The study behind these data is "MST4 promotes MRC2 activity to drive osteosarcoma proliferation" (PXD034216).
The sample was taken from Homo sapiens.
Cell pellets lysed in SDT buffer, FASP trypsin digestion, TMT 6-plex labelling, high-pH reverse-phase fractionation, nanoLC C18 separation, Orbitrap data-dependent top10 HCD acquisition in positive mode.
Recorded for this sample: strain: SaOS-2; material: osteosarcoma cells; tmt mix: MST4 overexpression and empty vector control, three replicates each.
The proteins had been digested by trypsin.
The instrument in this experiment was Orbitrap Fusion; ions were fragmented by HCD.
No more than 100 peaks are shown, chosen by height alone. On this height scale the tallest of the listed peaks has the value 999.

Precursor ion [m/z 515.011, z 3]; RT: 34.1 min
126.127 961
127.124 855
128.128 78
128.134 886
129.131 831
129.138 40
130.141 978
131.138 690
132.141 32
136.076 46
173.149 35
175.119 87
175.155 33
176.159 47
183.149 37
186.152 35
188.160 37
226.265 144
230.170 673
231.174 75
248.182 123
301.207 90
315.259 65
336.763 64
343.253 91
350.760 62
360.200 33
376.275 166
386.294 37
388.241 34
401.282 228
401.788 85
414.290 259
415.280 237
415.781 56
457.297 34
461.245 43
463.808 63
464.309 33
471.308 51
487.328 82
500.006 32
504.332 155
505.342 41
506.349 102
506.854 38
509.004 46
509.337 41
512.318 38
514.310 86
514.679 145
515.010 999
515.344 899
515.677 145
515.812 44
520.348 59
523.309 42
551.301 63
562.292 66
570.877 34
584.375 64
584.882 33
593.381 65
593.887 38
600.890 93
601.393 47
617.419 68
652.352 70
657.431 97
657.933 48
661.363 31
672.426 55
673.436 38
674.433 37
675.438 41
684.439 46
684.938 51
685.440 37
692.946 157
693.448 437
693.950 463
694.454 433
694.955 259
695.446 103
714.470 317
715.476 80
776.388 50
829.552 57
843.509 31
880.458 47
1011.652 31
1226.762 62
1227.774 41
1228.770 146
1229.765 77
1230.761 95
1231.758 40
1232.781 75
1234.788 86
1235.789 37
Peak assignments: 376.275 -> y1, 504.332 -> y2, 617.419 -> y3, 714.470 -> y4, 843.509 -> y5, 600.890 -> y6(2+), 343.253 -> b1, 350.760 -> b2(2+), 829.552 -> b3, 415.280 -> b3(2+), 463.808 -> b4(2+), 520.348 -> b5(2+), 584.375 -> b6(2+), 315.259 -> a1, 509.004 -> prec-H2O(3+), 515.010 -> prec(3+), 230.170 -> intact tag, 126.127 -> reporter ion, 127.124 -> reporter ion, 128.128 -> reporter ion, 128.134 -> reporter ion, 129.131 -> reporter ion, 129.138 -> reporter ion, 130.141 -> reporter ion, 131.138 -> reporter ion, 132.141 -> reporter ion+i, 231.174 -> intact tag+i, 415.781 -> b3(2+)+i, 464.309 -> b4(2+)+i, 509.337 -> prec-H2O(3+)+i, 515.344 -> prec(3+)+i, 515.677 -> prec(3+)+2i, 584.882 -> b6(2+)+i, 601.393 -> y6(2+)+i, 715.476 -> y4+i
Ranking:
1) [+229.1629]-LK[+229.1629]EPLQK[+229.1629]: 0.99
Molecular formula: C63[13C]12H130N13[15N]3O17 | Matched intensity: 64% | Bond coverage: 6 of 6 | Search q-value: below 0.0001 | Species: Homo sapiens | Neutral mass: 1542.011 Da